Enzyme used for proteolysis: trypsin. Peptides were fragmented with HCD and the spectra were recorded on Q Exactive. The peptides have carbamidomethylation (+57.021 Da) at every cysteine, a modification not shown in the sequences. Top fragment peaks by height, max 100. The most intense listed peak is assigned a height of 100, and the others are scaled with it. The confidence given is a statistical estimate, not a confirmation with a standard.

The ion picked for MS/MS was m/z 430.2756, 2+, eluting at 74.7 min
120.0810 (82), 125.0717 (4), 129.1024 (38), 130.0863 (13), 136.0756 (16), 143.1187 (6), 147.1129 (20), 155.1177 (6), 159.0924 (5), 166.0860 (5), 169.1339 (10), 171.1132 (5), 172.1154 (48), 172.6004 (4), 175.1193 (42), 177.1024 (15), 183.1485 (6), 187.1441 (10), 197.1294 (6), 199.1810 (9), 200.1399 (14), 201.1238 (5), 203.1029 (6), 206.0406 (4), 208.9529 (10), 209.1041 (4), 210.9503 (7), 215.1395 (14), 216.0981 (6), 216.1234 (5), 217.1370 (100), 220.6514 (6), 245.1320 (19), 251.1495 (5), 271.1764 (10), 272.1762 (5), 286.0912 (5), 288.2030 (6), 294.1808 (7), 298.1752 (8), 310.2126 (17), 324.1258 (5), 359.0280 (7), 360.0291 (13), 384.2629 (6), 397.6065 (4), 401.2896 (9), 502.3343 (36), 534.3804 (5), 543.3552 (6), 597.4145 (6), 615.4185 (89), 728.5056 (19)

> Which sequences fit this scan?
MLLTIIR
Posterior probability: 0.99
Could also be: none found

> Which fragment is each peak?
175.1193 y1, 288.2030 y2, 401.2896 y3, 502.3343 y4, 615.4185 y5, 728.5056 y6, 245.1320 b2, 271.1764 y2-NH3, 384.2629 y3-NH3, 597.4145 y5-H2O, 217.1370 a2, 187.1441 internal LT-CO, 197.1294 internal LT-H2O, 215.1395 internal LT

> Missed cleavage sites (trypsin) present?
No.

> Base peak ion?
At m/z 217.1370 the ion is a2, which denotes the first 2 residues (ML), charge 1+, minus CO.

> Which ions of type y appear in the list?
y1, y2, y3, y4, y5 and y6.

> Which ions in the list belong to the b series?
b2.